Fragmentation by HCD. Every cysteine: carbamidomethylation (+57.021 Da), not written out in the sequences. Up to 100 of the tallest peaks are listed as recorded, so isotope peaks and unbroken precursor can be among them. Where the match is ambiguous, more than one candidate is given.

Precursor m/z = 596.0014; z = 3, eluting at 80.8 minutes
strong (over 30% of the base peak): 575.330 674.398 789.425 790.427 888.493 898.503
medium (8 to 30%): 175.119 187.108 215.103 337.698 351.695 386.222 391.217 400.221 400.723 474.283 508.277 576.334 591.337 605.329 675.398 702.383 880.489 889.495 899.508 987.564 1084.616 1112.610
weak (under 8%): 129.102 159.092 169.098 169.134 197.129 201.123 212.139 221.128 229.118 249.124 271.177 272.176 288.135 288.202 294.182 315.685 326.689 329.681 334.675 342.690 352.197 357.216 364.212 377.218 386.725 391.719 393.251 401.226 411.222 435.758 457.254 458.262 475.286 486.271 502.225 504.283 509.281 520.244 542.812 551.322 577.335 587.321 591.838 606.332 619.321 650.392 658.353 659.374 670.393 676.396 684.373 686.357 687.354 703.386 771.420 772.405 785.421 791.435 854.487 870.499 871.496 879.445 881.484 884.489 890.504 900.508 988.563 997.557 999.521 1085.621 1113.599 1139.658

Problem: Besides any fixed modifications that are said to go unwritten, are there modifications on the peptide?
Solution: Yes, list deamidation on N10.

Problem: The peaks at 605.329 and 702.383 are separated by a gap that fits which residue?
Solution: The gap comes to 97.054. The residue that fits is proline (P), residue mass 97.053.

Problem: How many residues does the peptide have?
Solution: The peptide has 15 residues.

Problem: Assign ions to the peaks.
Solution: 175.119 [y1]; 288.202 [y2]; 474.283 [y3]; 575.330 [y4]; 674.398 [y5]; 789.425 [y6]; 888.493 [y7]; 987.564 [y8]; 1084.616 [y9]; 542.812 [y9++]; 591.337 [y10++]; 229.118 [b2]; 357.216 [b3]; 504.283 [b4]; 605.329 [b5]; 702.383 [b6]; 351.695 [b6++]; 400.221 [b7++]; 898.503 [b8]; 1112.610 [b10]; 271.177 [y2-NH3]; 457.254 [y3-NH3]; 771.420 [y6-H2O]; 772.405 [y6-NH3]; 486.271 [b4-H2O]; 587.321 [b5-H2O]; 684.373 [b6-H2O]; 342.690 [b6-H2O++]; 391.217 [b7-H2O++]; 880.489 [b8-H2O]; 201.123 [a2]; 577.335 [a5]; 169.134 [internal-PV-CO]; 187.108 [internal-VN(+0.98)-CO]; 197.129 [internal-PV]; 215.103 [internal-VN(+0.98)]; 221.128 [internal-FT-CO]; 249.124 [internal-FT]; 288.135 [internal-TW]; 294.182 [internal-PPV]; 377.218 [internal-KFT]; 393.251 [internal-PPVV]; 411.222 [internal-PVVN(+0.98)]; 508.277 [internal-PPVVN(+0.98)]; 159.092 [Imm-W]; 352.197 [b6++ 13C]; 391.719 [b7-H2O++ 13C]; 400.723 [b7++ 13C]; 401.226 [b7++ 13C2]; 475.286 [y3 13C]; 509.281 [internal-PPVVN(+0.98) 13C]; 576.334 [y4 13C]; 591.838 [y10++ 13C]; 606.332 [b5 13C]; 675.398 [y5 13C]; 676.396 [y5 13C2]; 703.386 [b6 13C]; 790.427 [y6 13C]; 791.435 [y6 13C2]; 881.484 [b8-H2O 13C]; 889.495 [y7 13C]; 890.504 [y7 13C2]; 899.508 [b8 13C]; 900.508 [b8 13C2]; 988.563 [y8 13C]; 1085.621 [y9 13C]

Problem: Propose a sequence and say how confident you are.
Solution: IDKFTPPVVN(+0.98)VTWLR - 0.99

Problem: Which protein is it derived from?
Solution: HLA class II histocompatibility antigen, DR alpha chain (HLA-DRA, P01903), residues 134 to 148.